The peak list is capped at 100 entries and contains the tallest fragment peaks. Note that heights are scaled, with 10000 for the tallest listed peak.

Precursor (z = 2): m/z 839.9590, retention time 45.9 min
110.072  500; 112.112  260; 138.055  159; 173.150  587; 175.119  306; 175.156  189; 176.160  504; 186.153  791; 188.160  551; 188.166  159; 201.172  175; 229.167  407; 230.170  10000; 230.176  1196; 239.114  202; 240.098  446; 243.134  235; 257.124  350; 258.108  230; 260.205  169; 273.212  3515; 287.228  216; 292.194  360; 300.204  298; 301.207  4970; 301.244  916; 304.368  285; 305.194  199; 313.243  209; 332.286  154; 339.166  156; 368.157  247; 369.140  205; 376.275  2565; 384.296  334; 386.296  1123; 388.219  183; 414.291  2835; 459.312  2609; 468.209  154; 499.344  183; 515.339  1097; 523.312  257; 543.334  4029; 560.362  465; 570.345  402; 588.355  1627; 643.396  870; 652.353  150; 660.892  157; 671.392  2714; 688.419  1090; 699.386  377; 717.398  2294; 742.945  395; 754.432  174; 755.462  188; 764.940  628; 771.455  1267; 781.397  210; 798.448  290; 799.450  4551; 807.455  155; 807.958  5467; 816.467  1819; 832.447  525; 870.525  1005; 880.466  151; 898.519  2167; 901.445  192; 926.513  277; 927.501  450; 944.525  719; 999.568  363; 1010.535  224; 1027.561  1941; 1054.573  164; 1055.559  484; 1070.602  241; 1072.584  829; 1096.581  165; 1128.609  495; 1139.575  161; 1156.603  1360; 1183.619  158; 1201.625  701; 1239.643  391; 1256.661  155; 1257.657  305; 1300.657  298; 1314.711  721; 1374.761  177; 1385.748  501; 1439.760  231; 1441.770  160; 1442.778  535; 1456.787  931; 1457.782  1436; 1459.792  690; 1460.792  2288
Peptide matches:
1. [TMT6plex]-ALEQQVEEM[Oxidation]K[TMT6plex] [very strong]
Formula: C66[13C]8H125N15[15N]2O24S
Share of listed intensity explained: 71%
Bonds covered: 9 of 9
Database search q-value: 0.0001
Taxon: Homo sapiens
Order not fixed by the main ion series: none
Peak identities: 376.275 y1 | 523.312 y2 | 652.353 y3 | 781.397 y4 | 880.466 y5 | 301.207 b1 | 414.291 b2 | 543.334 b3 | 671.392 b4 | 799.450 b5 | 898.519 b6 | 1027.561 b7 | 1156.603 b8 | 459.312 y2-CH4SO | 588.355 y3-CH4SO | 717.398 y4-CH4SO | 816.467 y5-CH4SO | 944.525 y6-CH4SO | 1072.584 y7-CH4SO | 1201.625 y8-CH4SO | 1314.711 y9-CH4SO | 1010.535 b7-NH3 | 1139.575 b8-NH3 | 1239.643 b9-CH4SO | 273.212 a1 | 386.296 a2 | 515.339 a3 | 643.396 a4 | 771.455 a5 | 870.525 a6 | 999.568 a7 | 1128.609 a8 | 807.958 parent-CH4SO^2+ | 230.170 whole tag

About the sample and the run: The sample comes from Homo sapiens. Conditions of this sample: run type: fraction series; material: cells; fraction: 3. Protein digestion was performed with trypsin. Peptides were fragmented with HCD and the spectra were recorded on Q Exactive HF.